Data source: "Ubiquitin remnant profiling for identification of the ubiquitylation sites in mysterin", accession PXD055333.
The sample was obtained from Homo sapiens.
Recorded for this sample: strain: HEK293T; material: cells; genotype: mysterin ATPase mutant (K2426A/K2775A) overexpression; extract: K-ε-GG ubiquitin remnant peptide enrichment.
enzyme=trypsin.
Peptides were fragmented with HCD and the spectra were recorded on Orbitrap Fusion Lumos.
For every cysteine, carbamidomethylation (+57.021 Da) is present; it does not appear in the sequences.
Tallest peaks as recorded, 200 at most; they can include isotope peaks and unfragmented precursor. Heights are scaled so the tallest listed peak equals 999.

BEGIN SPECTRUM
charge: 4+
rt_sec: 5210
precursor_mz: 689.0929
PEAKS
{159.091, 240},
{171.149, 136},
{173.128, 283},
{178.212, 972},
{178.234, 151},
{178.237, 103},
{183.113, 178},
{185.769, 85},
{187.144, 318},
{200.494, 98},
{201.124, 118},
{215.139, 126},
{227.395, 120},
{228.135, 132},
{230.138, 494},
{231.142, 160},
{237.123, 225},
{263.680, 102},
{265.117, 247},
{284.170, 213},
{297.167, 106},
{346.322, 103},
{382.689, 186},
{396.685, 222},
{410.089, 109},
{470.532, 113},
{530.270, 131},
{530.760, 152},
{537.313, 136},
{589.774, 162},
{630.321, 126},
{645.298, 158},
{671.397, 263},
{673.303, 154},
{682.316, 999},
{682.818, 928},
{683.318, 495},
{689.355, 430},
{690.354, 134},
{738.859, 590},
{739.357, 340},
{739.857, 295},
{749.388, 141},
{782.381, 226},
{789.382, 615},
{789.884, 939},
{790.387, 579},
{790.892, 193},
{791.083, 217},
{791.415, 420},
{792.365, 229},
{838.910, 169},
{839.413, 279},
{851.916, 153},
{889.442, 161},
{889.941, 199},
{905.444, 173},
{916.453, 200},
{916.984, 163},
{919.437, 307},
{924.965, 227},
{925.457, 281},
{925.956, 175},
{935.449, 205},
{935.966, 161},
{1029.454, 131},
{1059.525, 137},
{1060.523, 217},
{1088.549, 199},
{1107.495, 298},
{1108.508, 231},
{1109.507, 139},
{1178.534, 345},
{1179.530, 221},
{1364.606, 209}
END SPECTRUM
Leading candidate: YTLNNWLATVTLGQAGMHATYYHK [0.99]
Modified residues: none
Calculated monoisotopic mass: 2752.3432 Da
Precursor mass error: -0.2 ppm
Backbone bonds with an ion: 13 of 23
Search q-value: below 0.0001
Observed mass: 2752.342 Da
Order not fixed by the main ion series: Y1-T2, L3-W6, G13-Q14, G16-M17, A19-Y22, H23-K24
Annotated peaks:
- y2, 284.170
- y6, 782.381
- y7, 919.437
- y9, 1107.495
- y10, 1178.534
- y10²⁺, 589.774
- y12²⁺, 682.316
- y13²⁺, 738.859
- y14²⁺, 789.382
- y15²⁺, 838.910
- y16²⁺, 889.442
- y17²⁺, 924.965
- b2, 265.117
- b6, 792.365
- b7, 905.444
- y6-H2O²⁺, 382.689
- y11-NH3²⁺, 645.298
- y12-H2O²⁺, 673.303
- y17-NH3²⁺, 916.453
- b9-H2O, 1059.525
- b9-NH3, 1060.523
- a2, 237.123
- int. TV-CO, 173.128
- int. TV-H2O, 183.113
- int. TL-CO, 187.144
- int. TV, 201.124
- int. TL, 215.139
- int. LN, 228.135
- immonium W, 159.091
- y12²⁺+i, 682.818
- y12²⁺+2i, 683.318
- y13²⁺+i, 739.357
- y13²⁺+2i, 739.857
- y14²⁺+i, 789.884
- y14²⁺+2i, 790.387
- y14²⁺+3i, 790.892
- y15²⁺+i, 839.413
- y16²⁺+i, 889.941
- y9+i, 1108.508
- y9+2i, 1109.507
- y10+i, 1179.530